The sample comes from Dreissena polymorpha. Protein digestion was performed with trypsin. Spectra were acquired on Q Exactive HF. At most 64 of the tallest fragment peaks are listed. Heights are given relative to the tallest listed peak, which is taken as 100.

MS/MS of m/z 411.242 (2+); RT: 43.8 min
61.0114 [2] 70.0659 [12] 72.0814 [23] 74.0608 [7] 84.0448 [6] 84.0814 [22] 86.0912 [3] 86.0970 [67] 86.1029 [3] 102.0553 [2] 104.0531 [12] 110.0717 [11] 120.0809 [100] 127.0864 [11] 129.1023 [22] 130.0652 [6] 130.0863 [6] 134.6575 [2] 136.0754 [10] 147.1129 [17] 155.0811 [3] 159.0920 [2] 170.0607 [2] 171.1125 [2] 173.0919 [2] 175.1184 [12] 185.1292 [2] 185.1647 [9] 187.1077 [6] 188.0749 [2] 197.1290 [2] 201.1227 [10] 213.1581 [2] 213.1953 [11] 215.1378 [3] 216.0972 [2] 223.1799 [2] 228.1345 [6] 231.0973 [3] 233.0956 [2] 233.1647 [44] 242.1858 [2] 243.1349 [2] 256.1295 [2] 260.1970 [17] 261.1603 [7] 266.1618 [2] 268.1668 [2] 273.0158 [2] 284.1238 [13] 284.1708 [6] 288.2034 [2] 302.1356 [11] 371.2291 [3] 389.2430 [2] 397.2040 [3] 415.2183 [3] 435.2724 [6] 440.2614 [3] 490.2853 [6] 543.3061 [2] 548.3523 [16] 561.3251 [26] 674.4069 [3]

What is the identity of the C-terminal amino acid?
K (lysine).

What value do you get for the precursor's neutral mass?
820.469 Da, found by subtracting 1.00728 from the m/z and multiplying the difference by 2.

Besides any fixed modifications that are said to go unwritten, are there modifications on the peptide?
No modification to report.

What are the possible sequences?
FLATELK (99%)

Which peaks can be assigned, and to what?
* 147.1129 = y1
* 260.1970 = y2
* 389.2430 = y3
* 490.2853 = y4
* 561.3251 = y5
* 674.4069 = y6
* 261.1603 = b2
* 129.1023 = y1-18
* 130.0863 = y1-17
* 242.1858 = y2-18
* 371.2291 = y3-18
* 233.1647 = a2
* 155.0811 = int AT-18
* 173.0919 = int AT
* 185.1292 = int LA
* 215.1378 = int EL-28
* 231.0973 = int TE
* 243.1349 = int EL
* 284.1238 = int ATE-18
* 302.1356 = int ATE
* 415.2183 = int LATE
* 74.0608 = imm(T)
* 84.0448 = imm(E-18)
* 84.0814 = imm(K-17)
* 86.0970 = imm(L/I)
* 102.0553 = imm(E)
* 120.0809 = imm(F)

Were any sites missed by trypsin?
Count: 0.

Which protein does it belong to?
DUF3456 domain-containing protein (DPMN_024501, A0A9D4RAZ4), residues 39 to 45.